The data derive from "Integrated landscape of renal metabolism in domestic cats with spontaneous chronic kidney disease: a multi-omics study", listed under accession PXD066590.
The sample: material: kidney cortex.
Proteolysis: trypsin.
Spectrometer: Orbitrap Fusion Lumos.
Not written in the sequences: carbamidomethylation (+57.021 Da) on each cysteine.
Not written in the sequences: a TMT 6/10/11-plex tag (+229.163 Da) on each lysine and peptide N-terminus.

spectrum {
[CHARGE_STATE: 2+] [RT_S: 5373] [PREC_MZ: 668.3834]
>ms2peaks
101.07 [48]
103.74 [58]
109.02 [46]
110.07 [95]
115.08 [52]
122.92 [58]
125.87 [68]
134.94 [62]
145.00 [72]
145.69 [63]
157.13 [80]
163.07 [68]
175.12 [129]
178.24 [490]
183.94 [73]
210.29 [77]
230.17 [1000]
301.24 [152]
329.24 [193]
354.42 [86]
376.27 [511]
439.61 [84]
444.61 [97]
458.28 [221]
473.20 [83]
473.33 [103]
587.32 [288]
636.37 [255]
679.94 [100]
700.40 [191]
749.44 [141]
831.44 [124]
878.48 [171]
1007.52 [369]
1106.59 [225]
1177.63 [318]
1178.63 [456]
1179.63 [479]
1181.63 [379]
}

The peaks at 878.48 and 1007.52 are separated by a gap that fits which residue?
It works out to 129.04, which fits glutamate (E) (residue mass 129.04).

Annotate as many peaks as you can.
230.17  intact tag
376.27  y1
1007.52  y6
587.32  b3
458.28  b2
329.24  b1
700.40  b4
878.48  y5
301.24  a1
749.44  y4
831.44  b5

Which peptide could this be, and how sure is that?
VEEIMEK - almost certain, 99%